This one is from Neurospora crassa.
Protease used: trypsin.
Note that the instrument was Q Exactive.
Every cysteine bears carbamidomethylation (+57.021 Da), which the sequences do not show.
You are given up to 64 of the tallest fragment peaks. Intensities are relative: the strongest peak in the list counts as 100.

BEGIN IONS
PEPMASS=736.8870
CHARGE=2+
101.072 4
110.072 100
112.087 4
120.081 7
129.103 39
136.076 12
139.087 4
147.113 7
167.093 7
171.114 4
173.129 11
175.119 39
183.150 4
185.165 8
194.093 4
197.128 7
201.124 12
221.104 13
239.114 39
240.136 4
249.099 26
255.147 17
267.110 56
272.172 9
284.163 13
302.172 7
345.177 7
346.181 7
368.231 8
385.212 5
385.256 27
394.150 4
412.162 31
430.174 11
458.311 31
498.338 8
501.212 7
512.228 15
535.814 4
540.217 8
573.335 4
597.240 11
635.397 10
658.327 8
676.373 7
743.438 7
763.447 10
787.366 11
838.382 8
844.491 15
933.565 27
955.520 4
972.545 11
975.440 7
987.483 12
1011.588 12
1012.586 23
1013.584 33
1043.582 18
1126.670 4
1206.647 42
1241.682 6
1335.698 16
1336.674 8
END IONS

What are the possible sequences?
HEYAQTAVDVLAR (fairly high, 90%)

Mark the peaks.
y1 at 175.119 | y4 at 458.311 | y5 at 573.335 | y7 at 743.438 | y8 at 844.491 | y9 at 972.545 | y10 at 1043.582 | y11 at 1206.647 | y12 at 1335.698 | b2 at 267.110 | b3 at 430.174 | b4 at 501.212 | y9-NH3 at 955.520 | b2-H2O at 249.099 | b3-H2O at 412.162 | a2 at 239.114 | internal-AV at 171.114 | internal-AVDV at 385.212 | Q immonium at 101.072 | H immonium at 110.072 | R-NH3 immonium at 112.087 | Y immonium at 136.076

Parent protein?
glycerol-3-phosphate dehydrogenase (NCU05454, F5HHQ6), residues 578 to 590.

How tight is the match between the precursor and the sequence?
A theoretical m/z of 736.8782 puts the error at +11.9 ppm.